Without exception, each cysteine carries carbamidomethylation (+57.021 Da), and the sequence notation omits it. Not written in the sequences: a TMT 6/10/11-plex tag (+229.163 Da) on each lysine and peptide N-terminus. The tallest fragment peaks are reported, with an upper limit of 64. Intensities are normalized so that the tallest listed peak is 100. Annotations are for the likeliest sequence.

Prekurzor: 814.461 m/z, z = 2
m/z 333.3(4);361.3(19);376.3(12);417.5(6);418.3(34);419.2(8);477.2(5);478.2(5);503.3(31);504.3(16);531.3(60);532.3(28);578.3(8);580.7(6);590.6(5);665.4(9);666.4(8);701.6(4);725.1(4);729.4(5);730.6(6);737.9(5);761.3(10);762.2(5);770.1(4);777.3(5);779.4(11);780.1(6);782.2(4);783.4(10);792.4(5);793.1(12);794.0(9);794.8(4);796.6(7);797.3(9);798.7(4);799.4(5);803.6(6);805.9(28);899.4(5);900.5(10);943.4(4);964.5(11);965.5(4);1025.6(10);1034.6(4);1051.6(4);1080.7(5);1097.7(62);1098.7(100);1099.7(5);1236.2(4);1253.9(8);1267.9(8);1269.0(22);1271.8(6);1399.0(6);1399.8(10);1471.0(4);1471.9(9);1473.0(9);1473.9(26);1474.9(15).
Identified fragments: 333.3 [a1], 361.3 [b1], 376.3 [y1], 418.3 [b2], 419.2 [b2 13C], 477.2 [y2], 503.3 [a3], 531.3 [b3], 532.3 [b3 13C], 578.3 [y3], 665.4 [y4], 729.4 [b5], 799.4 [b6-NH3], 899.4 [y6], 1080.7 [y8-NH3], 1097.7 [y8], 1267.9 [y10]
Best match: MGLPTSFSTTK
Posterior probability: 0.99
Chemical formula: C67[13C]8H124N14[15N]2O21S | Theoretical neutral mass: 1626.9057 Da | Share of listed intensity explained: 40% | Backbone bonds with an ion: 8 of 10 | From protein: Trimethylguanosine synthase (PAPYR_1512, A0ABQ8UU17) | Location: 56-66 | Protein's organism: Paratrimastix pyriformis | Observed mass: 1626.907 Da | Order taken from the database: P4-T5, S6-F7

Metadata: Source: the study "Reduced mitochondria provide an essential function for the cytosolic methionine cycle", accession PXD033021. Sample: Paratrimastix pyriformis. The sample: material: cells; tmt channels: differential centrifugation subcellular fractions (LOPIT). The protease here was trypsin. Fragmentation by CID; spectra measured on Orbitrap Fusion. The fragment scans are low resolution (about ±0.5 m/z).